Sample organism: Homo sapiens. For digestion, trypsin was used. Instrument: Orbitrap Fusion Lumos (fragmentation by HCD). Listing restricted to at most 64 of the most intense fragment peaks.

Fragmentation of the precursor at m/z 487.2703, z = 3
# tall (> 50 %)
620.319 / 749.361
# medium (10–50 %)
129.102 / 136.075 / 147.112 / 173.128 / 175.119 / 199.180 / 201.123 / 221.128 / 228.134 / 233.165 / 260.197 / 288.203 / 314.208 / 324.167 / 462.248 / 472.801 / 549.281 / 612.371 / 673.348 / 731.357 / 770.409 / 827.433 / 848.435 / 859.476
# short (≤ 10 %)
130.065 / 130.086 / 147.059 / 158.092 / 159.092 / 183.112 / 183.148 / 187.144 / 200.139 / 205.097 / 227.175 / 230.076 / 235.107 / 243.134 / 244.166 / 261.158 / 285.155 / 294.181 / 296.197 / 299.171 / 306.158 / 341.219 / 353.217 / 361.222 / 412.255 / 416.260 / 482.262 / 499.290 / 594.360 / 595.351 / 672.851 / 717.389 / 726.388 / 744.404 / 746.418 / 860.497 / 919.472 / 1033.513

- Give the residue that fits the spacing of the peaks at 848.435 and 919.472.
  The gap equals 71.037 and corresponds to alanine (A), which has a residue mass of 71.037.

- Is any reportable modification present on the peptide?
  Affirmative: propionamide on C11.

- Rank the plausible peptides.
  SLLINAVEASC[+71.0371]IR, probability 90%

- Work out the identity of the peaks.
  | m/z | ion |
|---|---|
| 749.361 | y6 |
| 620.319 | y5 |
| 173.128 | a2 |
| 549.281 | y4 |
| 201.123 | b2 |
| 175.119 | y1 |
| 199.180 | int LL-CO |
| 612.371 | b6 |
| 731.357 | y6-H2O |
| 462.248 | y3 |
| 288.203 | y2 |
| 848.435 | y7 |
| 314.208 | b3 |
| 228.134 | int IN |
| 227.175 | int LL |
| 1033.513 | y9 |
| 595.351 | b6-NH3 |
| 341.219 | int LIN |
| 412.255 | int LINA |
| 594.360 | b6-H2O |
| 183.112 | b2-H2O |
| 919.472 | y8 |
| 299.171 | int INA |
| 200.139 | int IN-CO |
| 285.155 | int NAV |
| 158.092 | y1-NH3 |
| 296.197 | b3-H2O |

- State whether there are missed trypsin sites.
  It has none.